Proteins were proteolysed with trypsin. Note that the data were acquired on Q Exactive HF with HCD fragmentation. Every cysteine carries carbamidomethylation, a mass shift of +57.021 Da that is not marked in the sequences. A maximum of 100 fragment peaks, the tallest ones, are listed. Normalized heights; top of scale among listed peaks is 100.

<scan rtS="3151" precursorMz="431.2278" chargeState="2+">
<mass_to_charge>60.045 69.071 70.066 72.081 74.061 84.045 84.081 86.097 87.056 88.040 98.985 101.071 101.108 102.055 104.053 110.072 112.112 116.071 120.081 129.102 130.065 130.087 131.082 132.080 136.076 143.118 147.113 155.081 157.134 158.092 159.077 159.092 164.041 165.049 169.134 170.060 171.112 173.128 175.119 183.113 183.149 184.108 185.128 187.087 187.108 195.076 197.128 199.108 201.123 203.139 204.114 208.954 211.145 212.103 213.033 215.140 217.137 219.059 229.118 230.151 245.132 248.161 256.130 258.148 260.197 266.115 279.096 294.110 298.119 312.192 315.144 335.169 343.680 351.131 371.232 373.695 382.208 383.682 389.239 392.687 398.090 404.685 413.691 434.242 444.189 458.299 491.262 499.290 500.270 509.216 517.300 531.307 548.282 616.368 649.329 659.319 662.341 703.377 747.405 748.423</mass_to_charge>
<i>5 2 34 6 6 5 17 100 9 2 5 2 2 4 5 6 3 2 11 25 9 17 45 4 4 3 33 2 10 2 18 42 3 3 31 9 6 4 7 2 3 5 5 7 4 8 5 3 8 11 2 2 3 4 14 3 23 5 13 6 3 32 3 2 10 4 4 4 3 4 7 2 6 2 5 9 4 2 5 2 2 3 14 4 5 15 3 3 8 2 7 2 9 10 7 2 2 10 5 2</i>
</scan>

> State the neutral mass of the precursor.
860.441 Da, where the mass equals 2 times (m/z − 1.00728).

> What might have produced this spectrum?
SAWQELK
Estimated probability: 0.98
Lower-ranked matches: none in contention

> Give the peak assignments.
immonium L/I at 86.097; a2 at 131.082; immonium W at 159.092; y1 at 147.113; y1-H2O at 129.102; b2 at 159.077; y1-NH3 at 130.087; immonium K-NH3 at 84.081; y2 at 260.197; y5 at 703.377; y4-NH3 at 500.270; y4 at 517.300; y5-NH3++ at 343.680; a1 at 60.045; immonium E-H2O at 84.045; y3-H2O at 371.232; y3 at 389.239; internal WQE at 444.189; immonium E at 102.055; y4-H2O at 499.290; immonium Q at 101.071; immonium K at 101.108

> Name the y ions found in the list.
y1, y2, y3, y4 and y5.

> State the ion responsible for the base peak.
What appears at m/z 86.097 is immonium L/I, namely the immonium ion of leucine or isoleucine.

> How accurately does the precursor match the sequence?
Error in ppm: +2.1 (calculated m/z 431.2269).